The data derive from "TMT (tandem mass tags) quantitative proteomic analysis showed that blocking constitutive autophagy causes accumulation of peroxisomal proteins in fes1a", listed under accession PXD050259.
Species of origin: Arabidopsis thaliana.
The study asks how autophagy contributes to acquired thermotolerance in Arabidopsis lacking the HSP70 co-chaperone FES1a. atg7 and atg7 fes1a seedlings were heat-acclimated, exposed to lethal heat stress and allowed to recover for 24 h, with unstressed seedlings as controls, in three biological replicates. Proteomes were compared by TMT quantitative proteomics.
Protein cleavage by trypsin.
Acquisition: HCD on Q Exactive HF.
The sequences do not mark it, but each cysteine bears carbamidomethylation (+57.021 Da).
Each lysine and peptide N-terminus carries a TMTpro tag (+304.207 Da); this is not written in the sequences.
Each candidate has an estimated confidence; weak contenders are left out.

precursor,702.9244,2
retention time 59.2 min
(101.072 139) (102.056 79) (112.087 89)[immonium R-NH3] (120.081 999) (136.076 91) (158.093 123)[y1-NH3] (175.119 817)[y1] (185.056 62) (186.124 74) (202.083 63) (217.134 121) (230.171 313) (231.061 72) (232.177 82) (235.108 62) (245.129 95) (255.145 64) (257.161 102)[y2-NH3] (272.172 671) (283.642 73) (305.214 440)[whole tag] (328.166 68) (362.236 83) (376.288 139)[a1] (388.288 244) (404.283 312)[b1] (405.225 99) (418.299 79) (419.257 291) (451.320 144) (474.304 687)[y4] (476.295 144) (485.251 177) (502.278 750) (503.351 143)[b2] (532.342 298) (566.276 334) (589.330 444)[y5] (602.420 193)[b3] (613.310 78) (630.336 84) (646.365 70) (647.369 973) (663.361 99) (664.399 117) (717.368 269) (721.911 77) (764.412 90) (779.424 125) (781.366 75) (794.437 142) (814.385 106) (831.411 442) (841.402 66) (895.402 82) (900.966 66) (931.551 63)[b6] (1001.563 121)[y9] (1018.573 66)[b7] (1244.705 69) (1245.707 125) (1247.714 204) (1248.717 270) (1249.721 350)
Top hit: VVVVDDSIVR
Est. probability: 99%
Next best: none
Modifications: only the fixed ones
Calculated monoisotopic mass: 1403.8309 Da
Error: +2.4 ppm
Intensity explained: 28%
Cleavages seen: 7 of 9
Residues whose order the peaks leave open: V4-D5, I8-V9